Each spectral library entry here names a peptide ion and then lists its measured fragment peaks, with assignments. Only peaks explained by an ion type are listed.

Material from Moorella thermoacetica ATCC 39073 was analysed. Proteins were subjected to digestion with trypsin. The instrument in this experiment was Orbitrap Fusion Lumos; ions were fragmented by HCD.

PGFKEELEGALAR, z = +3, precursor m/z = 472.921
120.081		29 = immonium F
127.087		13 = a2
155.082		23 = b2
158.093		8 = y1-17
175.119		56 = y1
246.156		18 = y2
302.150		8 = b3
359.241		21 = y3
430.283		14 = y4
485.253		10 = y9-18(2+)
487.299		100 = y5
541.276		17 = b5-18
558.308		8 = y10(2+)
598.329		12 = y6-18
616.342		64 = y6
660.355		13 = y12(2+)
688.331		14 = b6
729.426		17 = y7
801.417		10 = b7
987.505		23 = y9
Confidence in the match: 99%

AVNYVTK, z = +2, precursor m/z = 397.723
129.102		49 = y1-18
130.087		24 = y1-17
136.076		100 = immonium Y
143.118		77 = a2
147.113		25 = y1
171.113		16 = b2
230.150		7 = y2-18
248.161		29 = y2
347.230		12 = y3
377.182		24 = int. VNY
510.293		7 = y4
607.314		8 = y5-17
624.337		26 = y5
Confidence in the match: 99%

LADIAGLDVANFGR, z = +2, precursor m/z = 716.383
120.081		37 = immonium F
157.134		15 = a2
175.119		30 = y1
185.129		24 = b2
201.123		33 = int. DI-28
229.117		14 = int. DI
232.139		7 = y2
242.150		8 = int. IAG
272.159		5 = a3
286.140		6 = int. GLD
300.156		80 = b3
399.226		7 = int. LDVA
493.255		6 = y4
541.298		8 = b6
547.266		6 = y5-17
564.292		18 = y5
663.359		35 = y6
778.385		44 = y7
891.465		16 = y8
948.490		100 = y9
1019.527		95 = y10
1132.618		13 = y11
1247.639		20 = y12
Confidence in the match: 99%

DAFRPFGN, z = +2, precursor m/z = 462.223
120.081		38 = immonium F
133.061		34 = y1
159.077		80 = a2
173.056		20 = y2-17
187.071		19 = b2
190.082		13 = y2
217.134		14 = int. PF-28
245.128		9 = int. PF
304.178		12 = int. FR
375.216		4 = int. AFR
417.178		11 = y4-17
434.202		21 = y4
490.242		23 = b4
548.296		4 = int. FRPF
573.276		16 = y5-17
590.306		36 = y5
706.367		23 = a6
720.348		41 = y6-17
734.361		15 = b6
737.373		100 = y6
763.391		11 = a7
791.387		26 = b7
Confidence in the match: 95%

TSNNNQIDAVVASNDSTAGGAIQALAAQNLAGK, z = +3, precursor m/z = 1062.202
129.102		16 = y1-18
147.113		18 = y1
157.134		32 = int. AI-28
185.129		47 = int. AI
204.134		47 = y2
228.135		16 = int. NL
242.150		19 = int. QI
275.172		49 = y3
317.111		21 = int. SND
388.256		18 = y4
502.301		45 = y5
514.189		23 = b5-17
630.363		42 = y6
642.251		33 = b6-17
659.282		22 = b6
701.394		100 = y7
755.334		25 = b7-17
772.444		87 = y8
870.350		15 = b8-17
885.520		78 = y9
887.386		15 = b8
941.401		26 = b9-17
956.556		74 = y10
958.428		26 = b9
1040.472		40 = b10-17
1057.492		42 = b10
1067.580		37 = y11-17
1084.611		60 = y11
1156.563		17 = b11
1197.693		40 = y12
1325.755		25 = y14
1382.771		56 = y15
1453.801		24 = y16
Confidence in the match: 99%

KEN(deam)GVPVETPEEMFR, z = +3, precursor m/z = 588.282
120.081		15 = immonium F
175.119		41 = y1
404.686		46 = y6(2+)
529.262		58 = b5
582.272		30 = y4
711.313		26 = y5
725.383		27 = b7
808.366		100 = y6
854.423		22 = b8
909.419		19 = y7
955.464		14 = b9
1020.442		14 = y8-18
1038.456		18 = y8
Confidence in the match: 95%